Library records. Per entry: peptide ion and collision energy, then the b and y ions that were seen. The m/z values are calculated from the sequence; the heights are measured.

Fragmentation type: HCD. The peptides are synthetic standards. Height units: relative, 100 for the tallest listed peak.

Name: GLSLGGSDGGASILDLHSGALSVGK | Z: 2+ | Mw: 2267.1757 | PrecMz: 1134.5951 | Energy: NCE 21
   peak_mz  abundance assignment
   687.331         50        b_8
   968.552        100       y_10
  1083.579         50       y_11
  1196.663        100       y_12
END

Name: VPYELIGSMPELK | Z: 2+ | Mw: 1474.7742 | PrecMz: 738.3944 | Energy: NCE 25
   peak_mz  abundance assignment
   147.113          7        y_1
   197.128         14        b_2
   260.197         14        y_2
   360.192          7        b_3
   389.239          1        y_3
   486.292         28        y_4
   489.234         19        b_4
   602.318         24        b_5
   617.333          9        y_5
   640.334          4     y_11++
   688.860        100     y_12++
   704.365         13        y_6
   715.403         22        b_6
   761.386         84        y_7
   772.424          5        b_7
   859.456          3        b_8
   874.470         45        y_8
   987.554         27        y_9
   990.496          9        b_9
  1116.597         19       y_10
  1216.592          7       b_11
  1279.660         25       y_11
  1329.676          2       b_12
  1376.713          4       y_12
END

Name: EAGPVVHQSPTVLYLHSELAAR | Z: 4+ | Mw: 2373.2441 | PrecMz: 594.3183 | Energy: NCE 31
   peak_mz  abundance assignment
   175.119         20        y_1
   201.087         13        b_2
   246.156          4        y_2
   280.164          7      y_5++
   317.193          7        y_3
   392.209         55      y_7++
   430.277         13        y_4
   448.751         25      y_8++
   453.227          3      b_9++
   490.609         27    y_13+++
   530.283         54      y_9++
   552.278          3     b_11++
   559.320         18        y_5
   586.825         72     y_10++
   607.992         48    y_16+++
   636.359         41     y_11++
   641.015         30    y_17+++
   646.352         89        y_6
   674.037         11    y_18+++
   686.883         28     y_12++
   690.357          3        b_7
   706.388         15    y_19+++
   725.395         38    y_20+++
   735.409         55     y_13++
   749.074          8    y_21+++
   778.925         27     y_14++
   783.411        100        y_7
   842.954         13     y_15++
   896.495         38        y_8
   911.484         15     y_16++
   961.018          3     y_17++
  1059.558         30        y_9
  1172.642         13       y_10
  1271.711          3       y_11
  1469.811          3       y_13
  1556.843          3       y_14
END

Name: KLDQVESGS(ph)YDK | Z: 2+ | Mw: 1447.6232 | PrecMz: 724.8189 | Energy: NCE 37
   peak_mz  abundance assignment
   147.113        100        y_1
   242.186         41        b_2
   262.140         89        y_2
   357.213         48        b_3
   425.203         41        y_3
   485.272         19        b_4
   584.340         26        b_5
   713.383         19        b_6
   800.415         11        b_7
   857.436         11        b_8
  1092.425         11        y_9
END

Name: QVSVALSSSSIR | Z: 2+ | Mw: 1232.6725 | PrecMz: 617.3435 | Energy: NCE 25
   peak_mz  abundance assignment
   175.119          5        y_1
   228.134         41        b_2
   315.166         10        b_3
   375.235          3        y_3
   414.235          5        b_4
   462.267          8        y_4
   485.272          8        b_5
   549.299         23        y_5
   598.356          3        b_6
   636.331         82        y_6
   749.415         64        y_7
   820.452         90        y_8
   919.521         18        y_9
  1006.553        100       y_10
  1105.621          3       y_11
END

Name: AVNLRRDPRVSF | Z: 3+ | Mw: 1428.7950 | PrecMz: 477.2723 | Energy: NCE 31
   peak_mz  abundance assignment
   166.086          3        y_1
   171.113          3        b_2
   253.118          2        y_2
   355.725          3      b_6++
   413.238        100      b_7++
   605.341         48        y_5
   630.352          2     y_10++
END

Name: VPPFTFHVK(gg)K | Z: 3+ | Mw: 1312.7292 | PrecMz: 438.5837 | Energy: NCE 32
   peak_mz  abundance assignment
   147.113         23        y_1
   197.128         27        b_2
   313.193         10      y_4++
   386.727          9      y_5++
   389.251         46        y_2
   413.716          5      b_7++
   437.251         16      y_6++
   463.250         12      b_8++
   488.319         30        y_3
   510.785         29      y_7++
   542.297          5        b_5
   559.311        100      y_8++
   607.838         32      y_9++
   625.378         32        y_4
   772.446         21        y_5
   873.494         47        y_6
   925.493          5        b_8
  1020.562         24        y_7
  1117.615          6        y_8
END

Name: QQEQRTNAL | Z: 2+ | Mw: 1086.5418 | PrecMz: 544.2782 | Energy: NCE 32
   peak_mz  abundance assignment
   132.102         41        y_1
   203.139         30        y_2
   257.124         10        b_2
   386.167         16        b_3
   478.731         33      b_8++
   574.331         37        y_5
   702.389         59        y_6
   771.374         14        b_6
   831.432        100        y_7
   885.417         12        b_7
   959.490         23        y_8
END

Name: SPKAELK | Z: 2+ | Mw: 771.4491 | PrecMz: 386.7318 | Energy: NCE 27
   peak_mz  abundance assignment
   147.113         47        y_1
   185.092         24        b_2
   257.137          1      b_5++
   260.197         72        y_2
   294.689         24      y_5++
   313.187          9        b_3
   313.679          1      b_6++
   343.216        100      y_6++
   384.224         11        b_4
   389.239          4        y_3
   460.277         36        y_4
   513.267         62        b_5
   588.372         45        y_5
   626.351         35        b_6
   685.424         11        y_6
END